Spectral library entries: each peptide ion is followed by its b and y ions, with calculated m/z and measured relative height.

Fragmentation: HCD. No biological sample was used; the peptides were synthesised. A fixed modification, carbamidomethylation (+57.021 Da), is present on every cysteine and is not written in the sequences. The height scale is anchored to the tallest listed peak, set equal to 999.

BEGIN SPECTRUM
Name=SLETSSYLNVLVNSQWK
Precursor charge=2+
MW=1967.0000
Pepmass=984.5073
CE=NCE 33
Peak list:
147.113  288 = y1
201.123  999 = b2
330.166  385 = b3
333.192  403 = y2
431.214  189 = b4
461.251  191 = y3
548.283  418 = y4
662.326  799 = y5
761.394  660 = y6
874.478  890 = y7
973.547  322 = y8
995.468  97 = b9
1087.589  843 = y9
1094.536  160 = b10
1200.674  594 = y10
1363.737  254 = y11
1450.769  164 = y12
1537.801  151 = y13
1638.849  132 = y14
END SPECTRUM

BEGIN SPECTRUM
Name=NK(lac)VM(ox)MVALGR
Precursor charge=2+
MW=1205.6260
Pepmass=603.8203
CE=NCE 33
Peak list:
175.119  298 = y1
232.140  182 = y2
315.166  999 = b2
345.224  106 = y3
396.193  62 = b6^2
397.207  82 = y7^2
414.235  241 = b3
416.262  344 = y4
431.712  34 = b7^2
446.741  19 = y8^2
515.330  226 = y5
546.799  40 = y9^2
561.270  64 = b4
646.370  381 = y6
692.311  22 = b5
793.406  594 = y7
862.416  66 = b7
892.474  559 = y8
1092.590  12 = y9
END SPECTRUM

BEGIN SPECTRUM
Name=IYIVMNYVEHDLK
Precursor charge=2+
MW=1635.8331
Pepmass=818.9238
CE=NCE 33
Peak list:
147.113  123 = y1
260.197  113 = y2
277.155  999 = b2
375.224  47 = y3
390.239  242 = b3
489.307  28 = b4
512.283  244 = y4
574.774  34 = y9^2
624.308  41 = y10^2
641.325  165 = y5
680.850  30 = y11^2
740.394  116 = y6
762.382  29 = y12^2
903.457  137 = y7
1017.500  275 = y8
1148.541  420 = y9
1247.609  360 = y10
1360.693  182 = y11
1377.651  65 = b11
1523.756  16 = y12
END SPECTRUM

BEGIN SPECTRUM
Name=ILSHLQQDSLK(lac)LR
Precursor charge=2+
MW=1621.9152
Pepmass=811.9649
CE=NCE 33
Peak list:
175.119  236 = y1
227.175  133 = b2
288.203  88 = y2
451.266  263 = b4
488.319  88 = y3
564.350  107 = b5
655.365  332 = y10^2
688.435  258 = y5
692.409  58 = b6
698.881  384 = y11^2
755.423  91 = y12^2
803.462  236 = y6
931.521  345 = y7
935.495  53 = b8
1059.579  999 = y8
1135.611  49 = b10
1172.663  708 = y9
1309.722  102 = y10
1396.754  174 = y11
END SPECTRUM

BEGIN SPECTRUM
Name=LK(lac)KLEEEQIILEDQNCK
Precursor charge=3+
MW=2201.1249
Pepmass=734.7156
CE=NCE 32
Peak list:
147.113  211 = y1
314.207  392 = b2
332.640  8 = y5^2
342.718  35 = b5^2
407.239  3 = b6^2
421.186  19 = y3
442.302  60 = b3
471.761  64 = b7^2
535.790  999 = b8^2
555.386  85 = b4
592.332  394 = b9^2
648.874  73 = b10^2
684.429  101 = b5
813.472  160 = b6
827.451  4 = b13^2
891.480  33 = b14^2
942.514  145 = b7
944.970  26 = y15^2
1019.483  22 = y8
1045.028  15 = y16^2
1070.573  467 = b8
1183.657  180 = b9
1296.741  32 = b10
END SPECTRUM